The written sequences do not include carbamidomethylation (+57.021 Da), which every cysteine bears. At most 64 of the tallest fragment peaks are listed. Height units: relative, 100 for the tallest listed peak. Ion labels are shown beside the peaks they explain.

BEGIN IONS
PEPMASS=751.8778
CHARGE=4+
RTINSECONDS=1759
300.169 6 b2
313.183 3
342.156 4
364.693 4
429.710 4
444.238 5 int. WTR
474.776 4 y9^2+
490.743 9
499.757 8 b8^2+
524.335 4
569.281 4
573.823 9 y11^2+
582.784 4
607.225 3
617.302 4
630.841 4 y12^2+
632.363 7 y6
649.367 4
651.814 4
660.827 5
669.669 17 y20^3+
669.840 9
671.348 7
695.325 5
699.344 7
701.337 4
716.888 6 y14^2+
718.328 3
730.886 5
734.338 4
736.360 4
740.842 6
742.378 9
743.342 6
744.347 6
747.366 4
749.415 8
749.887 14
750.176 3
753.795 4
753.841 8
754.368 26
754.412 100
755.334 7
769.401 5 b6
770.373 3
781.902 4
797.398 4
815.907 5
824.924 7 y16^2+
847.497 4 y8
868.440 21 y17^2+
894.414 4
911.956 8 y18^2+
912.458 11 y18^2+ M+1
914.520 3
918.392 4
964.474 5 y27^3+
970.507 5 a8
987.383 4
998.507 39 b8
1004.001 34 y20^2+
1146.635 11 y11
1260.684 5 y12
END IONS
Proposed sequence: IWTRPDTQPSSSSEATNPTTSKPSLTSK
Match probability: 90%
Other candidates: n/a
Modifications: none | Elemental formula: C127H206N36O48 | Calculated mass: 3003.4785 Da | Error: +1.2 ppm | Matched intensity: 40% | Cleavages seen: 13 of 27

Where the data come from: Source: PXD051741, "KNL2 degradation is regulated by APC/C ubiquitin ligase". The sample under study is from Arabidopsis thaliana. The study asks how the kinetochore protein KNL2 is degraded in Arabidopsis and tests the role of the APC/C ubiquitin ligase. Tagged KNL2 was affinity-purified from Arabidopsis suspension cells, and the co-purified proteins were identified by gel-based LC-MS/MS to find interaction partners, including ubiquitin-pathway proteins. GS-tagged KNL2 was affinity-purified on IgG magnetic beads from PSB-D cell extracts, separated by SDS-PAGE, and the gel lanes were sliced and digested in-gel with trypsin. Peptides were run on a C18 nanoLC coupled to a maXis plus UHR-QTOF with DDA and CID. Conditions of this sample: extract: IgG bead affinity purification, in-gel tryptic digest. Enzymatic digestion was performed using trypsin. Tandem mass spectra were obtained on maXis.